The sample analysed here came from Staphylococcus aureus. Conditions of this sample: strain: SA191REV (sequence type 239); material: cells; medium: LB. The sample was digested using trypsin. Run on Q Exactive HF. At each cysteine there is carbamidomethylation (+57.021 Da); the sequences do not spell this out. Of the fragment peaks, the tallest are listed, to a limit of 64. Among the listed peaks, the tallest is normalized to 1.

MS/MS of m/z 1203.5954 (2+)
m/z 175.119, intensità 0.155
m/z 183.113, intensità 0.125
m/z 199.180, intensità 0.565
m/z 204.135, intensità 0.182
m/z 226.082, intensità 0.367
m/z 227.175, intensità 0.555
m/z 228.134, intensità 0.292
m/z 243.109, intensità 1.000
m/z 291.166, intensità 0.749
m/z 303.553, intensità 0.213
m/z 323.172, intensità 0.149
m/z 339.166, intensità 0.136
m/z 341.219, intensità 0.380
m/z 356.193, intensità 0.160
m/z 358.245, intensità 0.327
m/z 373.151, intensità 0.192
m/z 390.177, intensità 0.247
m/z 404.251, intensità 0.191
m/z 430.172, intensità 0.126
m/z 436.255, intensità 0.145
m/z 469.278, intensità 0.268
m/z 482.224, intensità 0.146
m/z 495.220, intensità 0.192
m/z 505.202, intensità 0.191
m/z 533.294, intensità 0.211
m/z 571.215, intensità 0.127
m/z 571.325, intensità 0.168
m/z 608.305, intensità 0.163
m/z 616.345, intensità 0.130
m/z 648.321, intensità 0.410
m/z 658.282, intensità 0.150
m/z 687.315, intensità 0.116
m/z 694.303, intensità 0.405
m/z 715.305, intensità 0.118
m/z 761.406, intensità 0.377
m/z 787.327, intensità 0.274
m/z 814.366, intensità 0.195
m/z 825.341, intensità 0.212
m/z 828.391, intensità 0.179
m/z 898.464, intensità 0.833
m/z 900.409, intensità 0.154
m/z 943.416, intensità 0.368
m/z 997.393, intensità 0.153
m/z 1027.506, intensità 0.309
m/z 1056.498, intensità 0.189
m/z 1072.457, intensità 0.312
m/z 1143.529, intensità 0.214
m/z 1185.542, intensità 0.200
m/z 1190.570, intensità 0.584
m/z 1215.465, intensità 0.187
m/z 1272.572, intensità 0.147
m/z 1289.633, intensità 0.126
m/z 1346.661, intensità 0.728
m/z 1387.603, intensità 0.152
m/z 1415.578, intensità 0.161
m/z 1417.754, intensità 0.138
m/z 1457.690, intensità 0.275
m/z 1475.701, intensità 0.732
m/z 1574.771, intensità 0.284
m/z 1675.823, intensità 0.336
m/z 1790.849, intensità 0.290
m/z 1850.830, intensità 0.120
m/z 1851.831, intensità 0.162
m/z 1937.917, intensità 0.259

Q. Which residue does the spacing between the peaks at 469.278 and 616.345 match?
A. The spacing comes out at 147.067. That corresponds to phenylalanine (F), residue mass 147.068.

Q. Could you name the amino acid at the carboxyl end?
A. Residue: lysine (K).

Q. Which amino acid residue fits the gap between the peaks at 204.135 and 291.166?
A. A residue mass of 87.032, that of serine (S), matches the observed gap of 87.031.

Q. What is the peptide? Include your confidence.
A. LLNQFDTVEGVYEHLDEISGK
Confidence: high

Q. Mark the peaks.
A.
y2	204.135
y3	291.166
y4	404.251
y5	533.294
y6	648.321
y7	761.406
y8	898.464
y9	1027.506
y10	1190.570
y11	1289.633
y12	1346.661
y13	1475.701
y14	1574.771
y15	1675.823
y16	1790.849
y17	1937.917
b2	227.175
b3	341.219
b4	469.278
b5	616.345
y13-H2O	1457.690
a2	199.180
internal LN	228.134
internal NQ	243.109
internal LNQ	356.193
internal NQF	390.177
internal YEH	430.172
internal EHLD	495.220
internal NQFD	505.202